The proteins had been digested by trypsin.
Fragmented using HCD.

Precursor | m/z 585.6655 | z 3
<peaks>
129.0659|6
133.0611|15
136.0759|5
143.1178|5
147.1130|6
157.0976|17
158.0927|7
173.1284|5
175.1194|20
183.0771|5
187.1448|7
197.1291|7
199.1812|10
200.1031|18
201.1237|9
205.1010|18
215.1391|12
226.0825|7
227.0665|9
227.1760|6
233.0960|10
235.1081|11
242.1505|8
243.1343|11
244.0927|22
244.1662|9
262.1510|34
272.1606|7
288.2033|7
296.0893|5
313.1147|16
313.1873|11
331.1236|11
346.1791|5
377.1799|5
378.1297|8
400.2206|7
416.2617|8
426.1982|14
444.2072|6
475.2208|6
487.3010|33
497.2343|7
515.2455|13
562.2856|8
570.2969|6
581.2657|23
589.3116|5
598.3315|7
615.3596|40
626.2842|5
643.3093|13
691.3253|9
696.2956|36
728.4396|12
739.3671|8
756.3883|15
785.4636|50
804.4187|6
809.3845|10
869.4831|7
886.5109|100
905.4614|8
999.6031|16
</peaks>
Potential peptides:
  DQSLAQLITGLQAQIR (0.99)
PTMs: none
Elemental formula: C75H131N23O25
Explained intensity: 66%
Cleavages seen: 14 of 15
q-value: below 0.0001
Observed mass: 1753.975 Da
Residues whose order the peaks leave open: D1-Q2
Fragment ions: y1 = 175.1194, y2 = 288.2033, y3 = 416.2617, y4 = 487.3010, y5 = 615.3596, y6 = 728.4396, y7 = 785.4636, y8 = 886.5109, y9 = 999.6031, b2 = 244.0927, b3 = 331.1236, b4 = 444.2072, b5 = 515.2455, b6 = 643.3093, b7 = 756.3883, b8 = 869.4831, y1-NH3 = 158.0927, y5-NH3 = 598.3315, b2-H2O = 226.0825, b2-NH3 = 227.0665, b3-H2O = 313.1147, b4-H2O = 426.1982, b5-H2O = 497.2343, b6-NH3 = 626.2842, b7-NH3 = 739.3671, internal SL-CO = 173.1284, internal IT-CO = 187.1448, internal IT-H2O = 197.1291, internal LI-CO = 199.1812, internal AQ = 200.1031, internal SL = 201.1237, internal IT = 215.1391, internal LI = 227.1760, internal QL = 242.1505, internal SLA = 272.1606, internal LAQ = 313.1873, internal QSLA = 400.2206